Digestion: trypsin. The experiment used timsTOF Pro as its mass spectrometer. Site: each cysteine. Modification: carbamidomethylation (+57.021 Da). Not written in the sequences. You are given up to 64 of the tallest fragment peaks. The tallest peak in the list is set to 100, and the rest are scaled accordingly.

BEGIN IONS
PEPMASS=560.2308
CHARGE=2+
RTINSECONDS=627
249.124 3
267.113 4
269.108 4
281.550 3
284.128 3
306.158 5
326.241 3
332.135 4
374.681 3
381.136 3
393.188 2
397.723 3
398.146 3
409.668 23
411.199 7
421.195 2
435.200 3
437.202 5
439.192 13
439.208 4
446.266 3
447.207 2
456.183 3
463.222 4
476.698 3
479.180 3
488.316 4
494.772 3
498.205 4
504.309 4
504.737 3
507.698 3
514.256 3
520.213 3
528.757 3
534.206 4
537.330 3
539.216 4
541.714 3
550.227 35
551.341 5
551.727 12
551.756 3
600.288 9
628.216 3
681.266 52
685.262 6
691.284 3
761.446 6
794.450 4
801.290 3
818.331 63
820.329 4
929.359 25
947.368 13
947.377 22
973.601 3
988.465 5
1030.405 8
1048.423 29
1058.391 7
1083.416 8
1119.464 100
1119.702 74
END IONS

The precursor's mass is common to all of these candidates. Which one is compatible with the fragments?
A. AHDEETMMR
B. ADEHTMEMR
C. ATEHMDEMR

Candidate C: ATEHMDEMR. b and y ions matched: 4 for A, 4 for B and 10 for C.

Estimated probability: 99%
Ion assignments: y_6 (818.331), y_5 (681.266), y_4 (550.227), y_8 (1048.423), y_7-H2O (929.359), y_6^2+ (409.668), y_7 (947.368), b_4 (439.192), y_8-H2O (1030.405), a_4 (411.199), b_6 (685.262), y_2 (306.158), y_5-H2O^2+ (332.135), int HM (269.108), y_3 (435.200), b_3-H2O (284.128), int EHM (398.146), y_6-NH3 (801.290)